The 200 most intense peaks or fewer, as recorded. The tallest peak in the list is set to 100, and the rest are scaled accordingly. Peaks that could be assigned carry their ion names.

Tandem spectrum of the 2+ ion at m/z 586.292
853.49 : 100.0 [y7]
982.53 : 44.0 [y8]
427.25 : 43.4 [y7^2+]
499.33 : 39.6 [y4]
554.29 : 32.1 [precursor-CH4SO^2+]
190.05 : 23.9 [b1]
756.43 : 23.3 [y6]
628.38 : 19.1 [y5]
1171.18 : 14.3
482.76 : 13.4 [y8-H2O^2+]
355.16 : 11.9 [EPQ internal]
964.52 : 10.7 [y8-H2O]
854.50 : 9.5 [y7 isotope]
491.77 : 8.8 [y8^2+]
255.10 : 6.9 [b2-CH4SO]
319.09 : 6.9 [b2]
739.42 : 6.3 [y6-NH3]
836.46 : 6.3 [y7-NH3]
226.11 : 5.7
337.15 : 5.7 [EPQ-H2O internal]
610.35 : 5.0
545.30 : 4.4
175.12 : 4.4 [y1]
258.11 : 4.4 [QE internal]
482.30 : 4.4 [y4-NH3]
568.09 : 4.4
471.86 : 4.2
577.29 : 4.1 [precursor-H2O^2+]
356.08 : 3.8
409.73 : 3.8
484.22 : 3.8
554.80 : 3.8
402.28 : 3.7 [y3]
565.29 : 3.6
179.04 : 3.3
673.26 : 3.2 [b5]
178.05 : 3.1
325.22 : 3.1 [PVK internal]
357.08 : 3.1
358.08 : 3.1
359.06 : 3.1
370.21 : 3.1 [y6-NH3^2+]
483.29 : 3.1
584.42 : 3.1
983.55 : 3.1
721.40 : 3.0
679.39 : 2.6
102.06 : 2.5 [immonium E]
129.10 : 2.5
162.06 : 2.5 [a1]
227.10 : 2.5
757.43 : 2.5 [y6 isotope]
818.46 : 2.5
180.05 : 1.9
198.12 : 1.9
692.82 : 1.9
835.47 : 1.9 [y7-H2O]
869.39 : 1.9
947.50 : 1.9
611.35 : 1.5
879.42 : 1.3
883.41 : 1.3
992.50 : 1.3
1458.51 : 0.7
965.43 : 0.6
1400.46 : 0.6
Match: (+42.01)-M(+15.99)EPQEPVKR
ID confidence: almost certain, 99%
Next best: none
Mods: acetylation on the N-terminus and oxidation on M1
Chemical formula: C49H82N14O17S
Neutral mass: 1170.569 Da
Order not fixed by the main ion series: V7-K8

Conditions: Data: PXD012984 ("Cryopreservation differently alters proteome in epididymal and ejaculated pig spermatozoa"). Organism: Sus scrofa domesticus. Sample conditions: material: spermatozoa. The digesting enzyme was trypsin. Spectra from TripleTOF 5600.